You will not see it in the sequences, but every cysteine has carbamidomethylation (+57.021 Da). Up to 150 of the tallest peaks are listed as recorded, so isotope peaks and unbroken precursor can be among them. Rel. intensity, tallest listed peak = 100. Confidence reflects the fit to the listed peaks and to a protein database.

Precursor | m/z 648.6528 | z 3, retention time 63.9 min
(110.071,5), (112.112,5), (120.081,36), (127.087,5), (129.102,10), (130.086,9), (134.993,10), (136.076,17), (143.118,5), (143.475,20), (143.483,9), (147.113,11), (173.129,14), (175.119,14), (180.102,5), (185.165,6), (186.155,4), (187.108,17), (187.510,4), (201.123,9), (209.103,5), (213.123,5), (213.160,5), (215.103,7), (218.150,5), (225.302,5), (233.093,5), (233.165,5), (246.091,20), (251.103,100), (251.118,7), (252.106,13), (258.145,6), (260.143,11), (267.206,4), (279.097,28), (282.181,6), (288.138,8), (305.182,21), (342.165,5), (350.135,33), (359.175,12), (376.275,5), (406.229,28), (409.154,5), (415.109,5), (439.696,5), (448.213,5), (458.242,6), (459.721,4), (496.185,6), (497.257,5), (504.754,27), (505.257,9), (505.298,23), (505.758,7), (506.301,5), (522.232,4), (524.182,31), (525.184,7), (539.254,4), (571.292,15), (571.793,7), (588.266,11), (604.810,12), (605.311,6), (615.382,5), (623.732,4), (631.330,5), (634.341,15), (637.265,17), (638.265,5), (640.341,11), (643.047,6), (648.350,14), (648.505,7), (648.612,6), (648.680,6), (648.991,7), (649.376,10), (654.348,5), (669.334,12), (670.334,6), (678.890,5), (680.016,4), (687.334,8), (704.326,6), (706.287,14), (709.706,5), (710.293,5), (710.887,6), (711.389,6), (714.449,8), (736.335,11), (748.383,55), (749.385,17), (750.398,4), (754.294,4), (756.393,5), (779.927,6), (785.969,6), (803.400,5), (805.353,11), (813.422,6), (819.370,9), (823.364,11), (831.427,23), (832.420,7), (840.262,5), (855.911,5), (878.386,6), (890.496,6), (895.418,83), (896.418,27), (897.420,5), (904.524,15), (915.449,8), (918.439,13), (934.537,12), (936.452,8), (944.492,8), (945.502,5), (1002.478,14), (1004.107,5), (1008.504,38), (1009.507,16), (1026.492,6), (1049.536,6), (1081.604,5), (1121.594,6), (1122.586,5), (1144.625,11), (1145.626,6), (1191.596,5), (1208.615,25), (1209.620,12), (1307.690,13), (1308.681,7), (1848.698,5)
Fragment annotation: nothing assigned
Matches: not identified
Measured neutral mass: 1942.937 Da

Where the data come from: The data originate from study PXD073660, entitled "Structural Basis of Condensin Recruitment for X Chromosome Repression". Sampled organism(s): Caenorhabditis elegans. Conditions of this sample: treatment: BS3 cross-linking; dose: 0.5 mM BS3; extract: in-gel trypsin digest of cross-linked bands. enzyme=trypsin. Run on Orbitrap Ascend.